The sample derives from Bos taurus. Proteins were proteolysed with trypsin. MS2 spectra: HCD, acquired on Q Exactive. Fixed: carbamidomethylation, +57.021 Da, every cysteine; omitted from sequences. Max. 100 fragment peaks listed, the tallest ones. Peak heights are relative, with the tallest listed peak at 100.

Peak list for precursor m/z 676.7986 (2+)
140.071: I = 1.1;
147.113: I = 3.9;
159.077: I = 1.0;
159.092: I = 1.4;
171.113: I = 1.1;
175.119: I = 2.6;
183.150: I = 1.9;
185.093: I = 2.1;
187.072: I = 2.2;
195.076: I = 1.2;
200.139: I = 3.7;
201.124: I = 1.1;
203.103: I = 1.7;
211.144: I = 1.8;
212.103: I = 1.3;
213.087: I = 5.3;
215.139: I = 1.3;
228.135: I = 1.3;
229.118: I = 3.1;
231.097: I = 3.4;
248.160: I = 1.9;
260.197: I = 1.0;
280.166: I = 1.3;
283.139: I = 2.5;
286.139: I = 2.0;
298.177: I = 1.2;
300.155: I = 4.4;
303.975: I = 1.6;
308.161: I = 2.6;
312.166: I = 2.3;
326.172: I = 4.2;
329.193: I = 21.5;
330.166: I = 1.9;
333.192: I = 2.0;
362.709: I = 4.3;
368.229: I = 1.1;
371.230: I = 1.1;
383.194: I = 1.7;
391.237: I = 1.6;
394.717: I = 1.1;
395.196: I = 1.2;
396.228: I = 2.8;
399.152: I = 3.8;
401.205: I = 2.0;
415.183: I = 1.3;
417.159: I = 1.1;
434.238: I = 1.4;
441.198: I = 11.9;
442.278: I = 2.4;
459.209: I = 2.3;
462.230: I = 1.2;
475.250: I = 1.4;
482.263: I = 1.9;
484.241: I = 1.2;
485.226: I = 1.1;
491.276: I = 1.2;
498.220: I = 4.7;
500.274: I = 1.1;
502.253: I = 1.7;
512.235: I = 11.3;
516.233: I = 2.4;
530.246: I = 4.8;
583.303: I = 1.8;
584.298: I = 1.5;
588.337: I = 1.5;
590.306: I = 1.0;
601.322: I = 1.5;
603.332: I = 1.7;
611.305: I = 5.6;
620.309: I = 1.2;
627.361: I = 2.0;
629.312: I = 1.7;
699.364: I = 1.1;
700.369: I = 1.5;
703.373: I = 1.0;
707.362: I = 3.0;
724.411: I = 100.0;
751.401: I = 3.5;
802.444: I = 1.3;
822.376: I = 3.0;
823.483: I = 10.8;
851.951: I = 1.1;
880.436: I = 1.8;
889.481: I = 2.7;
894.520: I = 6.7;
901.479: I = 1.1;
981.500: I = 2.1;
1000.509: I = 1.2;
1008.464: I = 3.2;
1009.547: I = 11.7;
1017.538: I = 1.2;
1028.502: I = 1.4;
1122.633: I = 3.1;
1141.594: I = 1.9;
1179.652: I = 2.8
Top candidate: ASGEWDSWTASR
P(correct): 0.90
PTMs: none
Elemental formula: C58H81N17O21
Calculated monoisotopic mass: 1351.5793 Da
Bonds covered: 7 of 11
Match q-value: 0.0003
Source protein: SH3 domain containing 19 (SH3D19, A0AAA9S1V3)
Organism: Bos taurus
Observed mass: 1351.583 Da
Order not fixed by the main ion series: A1-S2, G3-E4, D6-S7, A10-S11
Matched peaks: 175.119 (y1), 333.192 (y3), 434.238 (y4), 620.309 (y5), 822.376 (y7), 1008.464 (y8), 159.077 (b2), 159.092 (Imm-W)
Apparently also in the isolation window: ETIDAVPNAIPGR, 2+, precursor 676.86. Ions: 231.097 (b2), 329.193 (y3), 442.278 (y4), 459.209 (b4), 530.246 (b5), 627.361 (y6), 629.312 (b6), 724.411 (y7), 823.483 (y8), 894.520 (y9), 1009.547 (y10), 1122.633 (y11)